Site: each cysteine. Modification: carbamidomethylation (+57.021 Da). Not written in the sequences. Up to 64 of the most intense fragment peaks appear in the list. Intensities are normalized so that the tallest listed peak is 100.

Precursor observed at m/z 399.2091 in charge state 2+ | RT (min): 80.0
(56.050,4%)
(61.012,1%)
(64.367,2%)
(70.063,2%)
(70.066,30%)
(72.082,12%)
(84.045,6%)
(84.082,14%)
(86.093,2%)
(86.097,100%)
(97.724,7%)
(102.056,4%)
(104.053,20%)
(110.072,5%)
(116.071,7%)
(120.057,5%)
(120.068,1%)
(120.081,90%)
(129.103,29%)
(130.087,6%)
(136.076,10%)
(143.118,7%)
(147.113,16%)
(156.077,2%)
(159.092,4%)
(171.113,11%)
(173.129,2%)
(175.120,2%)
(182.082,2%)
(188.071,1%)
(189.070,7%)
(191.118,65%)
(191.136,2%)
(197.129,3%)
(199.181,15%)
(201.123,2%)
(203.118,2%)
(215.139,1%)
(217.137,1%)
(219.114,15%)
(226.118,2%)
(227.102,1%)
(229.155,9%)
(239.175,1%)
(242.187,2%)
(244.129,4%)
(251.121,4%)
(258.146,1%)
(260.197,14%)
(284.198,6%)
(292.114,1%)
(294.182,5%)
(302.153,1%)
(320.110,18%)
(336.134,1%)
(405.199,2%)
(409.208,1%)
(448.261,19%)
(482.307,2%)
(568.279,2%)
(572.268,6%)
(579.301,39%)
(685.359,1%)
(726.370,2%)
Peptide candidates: {"AFMGMLK": "98%"}
Modifications: none
Precursor error: +7.6 ppm
Share of listed intensity explained: 69%
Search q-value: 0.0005
From protein: 60S ribosomal protein L3 (NEMVEDRAFT_v1g237519, A7SU78)
Position in protein: 388-394
Species: Nematostella vectensis
Residues whose order the peaks leave open: G4-M5
Peaks accounted for: 84.082 Imm-K-NH3 | 86.097 Imm-L/I | 104.053 Imm-M | 120.081 Imm-F | 129.103 y(1)-H2O | 130.087 y(1)-NH3 | 147.113 y(1) | 189.070 internal MG | 191.118 a(2) | 219.114 b(2) | 242.187 y(2)-H2O | 260.197 y(2) | 302.153 internal GML | 320.110 internal MGM | 448.261 y(4) | 579.301 y(5) | 726.370 y(6)

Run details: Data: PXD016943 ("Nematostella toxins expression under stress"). Derived from Nematostella vectensis. Sample conditions: material: whole polyps (3 females pooled); strain: North Carolina population; treatment: control (20 °C, normal conditions). Proteolysis was carried out with trypsin. Which instrument and fragmentation? Q Exactive and HCD.